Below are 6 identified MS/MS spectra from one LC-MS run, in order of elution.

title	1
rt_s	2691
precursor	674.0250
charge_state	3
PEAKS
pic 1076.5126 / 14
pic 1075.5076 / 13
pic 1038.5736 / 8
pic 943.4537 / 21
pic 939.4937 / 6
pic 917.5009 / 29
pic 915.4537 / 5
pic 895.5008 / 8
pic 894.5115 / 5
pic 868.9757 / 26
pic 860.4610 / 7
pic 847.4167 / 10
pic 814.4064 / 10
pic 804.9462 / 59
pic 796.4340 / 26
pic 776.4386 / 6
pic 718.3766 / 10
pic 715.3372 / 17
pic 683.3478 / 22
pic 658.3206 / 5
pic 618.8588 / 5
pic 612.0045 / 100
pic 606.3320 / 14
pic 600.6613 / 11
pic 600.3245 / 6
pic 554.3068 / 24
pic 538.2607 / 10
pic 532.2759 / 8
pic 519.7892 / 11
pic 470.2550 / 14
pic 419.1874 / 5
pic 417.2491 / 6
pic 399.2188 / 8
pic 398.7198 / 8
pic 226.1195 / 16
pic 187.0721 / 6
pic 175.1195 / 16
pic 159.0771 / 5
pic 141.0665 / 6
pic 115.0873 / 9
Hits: {"ADPQGSGRITAAVIEHLER": "99%"}
Species: Homo sapiens
Peak assignments: y1 +R at 175.1195 | y3 +LE at 417.2491 | y4 +H at 554.3068 | y5 +E at 683.3478 | y6 +I at 796.4340 | y6^2+ at 398.7198 | y7 +V at 895.5008 | y14^2+ at 776.4386 | y15^2+ +G at 804.9462 | y16^2+ +Q at 868.9757 | y17^2+ +P at 917.5009 | y17^3+ at 612.0045 | b2 +AD at 187.0721 | y16-NH3^2+ at 860.4610 | a2 at 159.0771 | int(PQ) at 226.1195

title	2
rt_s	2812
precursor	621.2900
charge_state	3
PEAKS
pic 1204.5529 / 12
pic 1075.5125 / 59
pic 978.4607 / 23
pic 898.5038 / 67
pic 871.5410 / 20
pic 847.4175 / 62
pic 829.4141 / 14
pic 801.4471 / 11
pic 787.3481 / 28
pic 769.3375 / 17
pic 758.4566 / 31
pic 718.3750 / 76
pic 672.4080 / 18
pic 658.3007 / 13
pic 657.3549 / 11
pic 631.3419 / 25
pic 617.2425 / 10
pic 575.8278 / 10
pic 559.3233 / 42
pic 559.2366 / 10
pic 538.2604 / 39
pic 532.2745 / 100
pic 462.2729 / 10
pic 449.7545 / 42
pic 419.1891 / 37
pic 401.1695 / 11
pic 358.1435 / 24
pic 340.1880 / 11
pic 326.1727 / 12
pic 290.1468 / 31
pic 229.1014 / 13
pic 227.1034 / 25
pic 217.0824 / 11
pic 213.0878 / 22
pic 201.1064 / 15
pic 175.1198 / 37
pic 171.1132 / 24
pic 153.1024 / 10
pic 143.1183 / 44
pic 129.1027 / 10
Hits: {"AVDTDGVEPMESVLEDR": "99%"}
Species: Homo sapiens
Peak assignments: y1 +R at 175.1198 | y2 +D at 290.1468 | y3 +E at 419.1891 | y4 +L at 532.2745 | y5 +V at 631.3419 | y6 +S at 718.3750 | y7 +E at 847.4175 | y8 +M at 978.4607 | y9 +P at 1075.5125 | y9^2+ at 538.2604 | y10 +E at 1204.5529 | b2 +AV at 171.1132 | b6 at 559.2366 | b7 +V at 658.3007 | b8 +E at 787.3481 | y7-H2O at 829.4141 | b2-H2O at 153.1024 | b8-H2O at 769.3375 | a2 at 143.1183 | int(PM-CO) at 201.1064 | int(DT) at 217.0824 | int(EP) at 227.1034 | int(PM) at 229.1014 | int(VEP) at 326.1727 | int(EPM) at 358.1435 | int(DGVE) at 401.1695

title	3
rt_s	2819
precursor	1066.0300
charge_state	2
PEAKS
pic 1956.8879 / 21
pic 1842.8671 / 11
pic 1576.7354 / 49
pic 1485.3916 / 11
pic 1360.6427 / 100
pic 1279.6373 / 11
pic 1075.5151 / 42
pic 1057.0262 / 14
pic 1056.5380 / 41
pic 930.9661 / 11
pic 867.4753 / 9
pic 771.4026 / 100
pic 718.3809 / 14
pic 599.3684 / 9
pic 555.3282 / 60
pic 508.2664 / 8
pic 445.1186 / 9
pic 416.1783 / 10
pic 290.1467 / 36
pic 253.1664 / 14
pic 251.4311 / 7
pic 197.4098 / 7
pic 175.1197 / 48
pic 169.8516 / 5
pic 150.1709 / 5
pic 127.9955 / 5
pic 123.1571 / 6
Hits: {"LRAVDTDGVEPMESVLEDR": "90%"}
Species: Homo sapiens
Peak assignments: y1 +R at 175.1197 | y2 +D at 290.1467 | y6 at 718.3809 | y9 +PME at 1075.5151 | y12 +GVE at 1360.6427 | y14 +TD at 1576.7354 | b5 at 555.3282 | b7 +TD at 771.4026 | b10 +GVE at 1056.5380 | b2-NH3 at 253.1664 | precursor-H2O^2+ at 1057.0262

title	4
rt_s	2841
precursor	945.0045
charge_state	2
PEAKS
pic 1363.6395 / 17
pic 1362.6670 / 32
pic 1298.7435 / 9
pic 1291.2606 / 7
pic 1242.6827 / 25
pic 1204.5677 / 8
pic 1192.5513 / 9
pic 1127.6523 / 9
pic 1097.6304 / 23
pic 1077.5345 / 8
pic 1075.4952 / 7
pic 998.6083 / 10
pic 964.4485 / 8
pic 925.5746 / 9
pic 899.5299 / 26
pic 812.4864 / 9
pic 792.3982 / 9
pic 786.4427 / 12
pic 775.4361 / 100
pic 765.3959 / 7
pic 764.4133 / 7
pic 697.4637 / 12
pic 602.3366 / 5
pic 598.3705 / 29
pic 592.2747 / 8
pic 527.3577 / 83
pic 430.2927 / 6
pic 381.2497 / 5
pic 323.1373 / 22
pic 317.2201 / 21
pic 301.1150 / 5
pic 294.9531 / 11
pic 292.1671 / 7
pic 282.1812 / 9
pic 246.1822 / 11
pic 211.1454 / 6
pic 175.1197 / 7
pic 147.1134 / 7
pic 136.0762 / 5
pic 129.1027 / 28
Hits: {"YKN(deam)GQSLGDLDGIPIAVK": "85%", "YKNGQ(deam)SLGDLDGIPIAVK": "15%"}
Species: Homo sapiens
Peak assignments for the first candidate: y1 +K at 147.1134 | y2 +V at 246.1822 | y3 +A at 317.2201 | y5 +PI at 527.3577 | y7 +GI at 697.4637 | y8 +D at 812.4864 | y9 +L at 925.5746 | y11 +GD at 1097.6304 | b2 +YK at 292.1671 | b5 +N(deam)GQ at 592.2747 | b7 +SL at 792.3982 | b9 +GD at 964.4485 | b10 +L at 1077.5345 | b11 +D at 1192.5513 | b13 +GI at 1362.6670 | y1-H2O at 129.1027 | int(IP) at 211.1454 | int(PIA) at 282.1812 | int(N(deam)GQ) at 301.1150 | int(GIPI) at 381.2497 | immonium Y at 136.0762

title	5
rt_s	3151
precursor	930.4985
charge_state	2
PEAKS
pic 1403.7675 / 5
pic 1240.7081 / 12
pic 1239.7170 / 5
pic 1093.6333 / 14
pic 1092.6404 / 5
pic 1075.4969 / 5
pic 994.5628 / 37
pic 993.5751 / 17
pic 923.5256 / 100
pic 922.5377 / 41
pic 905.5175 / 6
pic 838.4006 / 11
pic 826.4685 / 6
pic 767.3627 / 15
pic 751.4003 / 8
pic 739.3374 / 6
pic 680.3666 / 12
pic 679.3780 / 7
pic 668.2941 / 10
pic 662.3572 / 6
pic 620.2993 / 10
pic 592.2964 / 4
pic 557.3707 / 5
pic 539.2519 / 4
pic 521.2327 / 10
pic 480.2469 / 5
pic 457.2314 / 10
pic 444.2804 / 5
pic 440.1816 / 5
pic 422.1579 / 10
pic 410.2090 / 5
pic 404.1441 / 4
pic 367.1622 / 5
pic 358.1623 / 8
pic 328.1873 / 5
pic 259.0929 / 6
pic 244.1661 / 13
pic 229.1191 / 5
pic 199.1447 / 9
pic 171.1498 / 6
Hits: {"VVEEYFVAPPGN(deam)ISLPK": "99%"}
Species: Homo sapiens
Peak assignments: y2 +PK at 244.1661 | y4 +SL at 444.2804 | y5 +I at 557.3707 | y8 +PGN(deam) at 826.4685 | y9 +P at 923.5256 | y10 +A at 994.5628 | y11 +V at 1093.6333 | y12 +F at 1240.7081 | y13 +Y at 1403.7675 | b2 +VV at 199.1447 | b3 +E at 328.1873 | b4 +E at 457.2314 | b5 +Y at 620.2993 | b6 +F at 767.3627 | y9-H2O at 905.5175 | a2 at 171.1498 | a5 at 592.2964 | int(VE) at 229.1191 | int(EE) at 259.0929 | int(VEE) at 358.1623 | int(PPGN(deam)) at 367.1622 | int(EEY-H2O) at 404.1441 | int(YFV) at 410.2090 | int(EEY) at 422.1579 | int(EYF) at 440.1816 | int(PPGN(deam)I) at 480.2469 | int(EYFV) at 539.2519

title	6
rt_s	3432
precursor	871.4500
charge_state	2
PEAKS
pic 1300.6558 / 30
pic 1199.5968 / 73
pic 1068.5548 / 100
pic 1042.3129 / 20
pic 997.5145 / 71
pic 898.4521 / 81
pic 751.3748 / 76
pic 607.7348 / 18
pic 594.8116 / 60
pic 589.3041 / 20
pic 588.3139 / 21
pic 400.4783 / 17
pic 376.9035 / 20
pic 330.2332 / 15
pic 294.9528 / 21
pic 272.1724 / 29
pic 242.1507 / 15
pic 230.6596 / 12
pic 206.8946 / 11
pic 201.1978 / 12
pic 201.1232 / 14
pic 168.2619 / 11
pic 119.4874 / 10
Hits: {"LSLQTMAVFYSSAAPR": "99%"}
Species: Homo sapiens
Peak assignments: y2 +PR at 272.1724 | y6 at 588.3139 | y7 +Y at 751.3748 | y8 +F at 898.4521 | y9 +V at 997.5145 | y10 +A at 1068.5548 | y11 +M at 1199.5968 | y12 +T at 1300.6558 | b2 +LS at 201.1232 | int(LQ) at 242.1507

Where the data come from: Sampled organism(s): Homo sapiens. Proteolysis: trypsin. Fragmentation technique: HCD.